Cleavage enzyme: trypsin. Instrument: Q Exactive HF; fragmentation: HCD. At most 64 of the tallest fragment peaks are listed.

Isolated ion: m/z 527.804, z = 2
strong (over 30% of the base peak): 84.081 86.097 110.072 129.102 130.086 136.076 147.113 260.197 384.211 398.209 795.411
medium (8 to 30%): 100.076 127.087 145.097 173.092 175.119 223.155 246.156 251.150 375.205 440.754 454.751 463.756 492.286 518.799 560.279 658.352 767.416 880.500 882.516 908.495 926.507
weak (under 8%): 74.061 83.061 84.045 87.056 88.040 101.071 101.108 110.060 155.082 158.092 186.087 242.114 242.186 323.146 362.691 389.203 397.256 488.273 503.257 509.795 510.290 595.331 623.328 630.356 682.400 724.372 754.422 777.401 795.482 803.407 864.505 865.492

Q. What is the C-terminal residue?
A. Residue: lysine (K).

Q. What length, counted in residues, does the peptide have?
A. The peptide has 9 residues.

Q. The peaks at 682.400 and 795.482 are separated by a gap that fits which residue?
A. A difference of 113.082 is observed; it matches leucine or isoleucine (L/I), residue mass 113.084.

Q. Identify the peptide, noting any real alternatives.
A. ATSLREHIK
Certainty: 99%

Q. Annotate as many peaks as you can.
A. 74.061 (T immonium); 84.045 (E-H2O immonium); 84.081 (K-NH3 immonium); 86.097 (L/I immonium); 101.108 (K immonium); 110.072 (H immonium); 129.102 (y1-H2O+); 130.086 (y1-NH3+); 145.097 (a2+); 147.113 (y1+); 155.082 (b2-H2O+); 173.092 (b2+); 223.155 (internal-HI-CO); 242.114 (b3-H2O+); 242.186 (y2-H2O+); 251.150 (internal-HI); 260.197 (y2+); 389.203 (b7-H2O++); 397.256 (y3+); 398.209 (b7++); 454.751 (b8++); 492.286 (y8++); 518.799 (prec-H2O++); 630.356 (a6+); 658.352 (b6+); 682.400 (y5+); 767.416 (a7+); 777.401 (b7-H2O+); 795.411 (b7+); 795.482 (y6+); 864.505 (y7-H2O+); 865.492 (y7-NH3+); 880.500 (a8+); 882.516 (y7+); 908.495 (b8+)

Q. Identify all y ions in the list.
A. y1, y2, y3, y5, y6, y7 and y8.